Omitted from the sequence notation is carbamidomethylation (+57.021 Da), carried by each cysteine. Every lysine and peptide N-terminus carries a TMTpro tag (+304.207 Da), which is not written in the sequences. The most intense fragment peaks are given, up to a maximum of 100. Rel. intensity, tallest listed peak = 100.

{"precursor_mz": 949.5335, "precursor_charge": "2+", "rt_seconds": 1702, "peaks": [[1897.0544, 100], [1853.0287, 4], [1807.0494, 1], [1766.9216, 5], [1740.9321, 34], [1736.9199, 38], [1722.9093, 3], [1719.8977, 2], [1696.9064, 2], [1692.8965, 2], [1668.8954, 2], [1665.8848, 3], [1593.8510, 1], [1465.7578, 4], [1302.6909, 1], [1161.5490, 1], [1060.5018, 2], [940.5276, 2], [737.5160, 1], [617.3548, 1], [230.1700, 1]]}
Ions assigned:
1060.5018 y7
1161.5490 y8
737.5160 b1
940.5276 parent-18(2+)
Putative peptide: KTPCGEGSK with a sodium ion in place of a proton (+21.982 Da); the site is not settled
Reliability: 0.40

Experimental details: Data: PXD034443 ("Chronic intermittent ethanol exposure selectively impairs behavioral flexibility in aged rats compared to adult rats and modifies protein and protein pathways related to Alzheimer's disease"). The specimen is from Rattus norvegicus. The sample: material: hippocampus; time: aged (70 weeks old at start); tmt mix: ethanol gavage and water gavage rats; fraction: 10. The sample was digested using trypsin. The mass spectrometer was Q Exactive HF.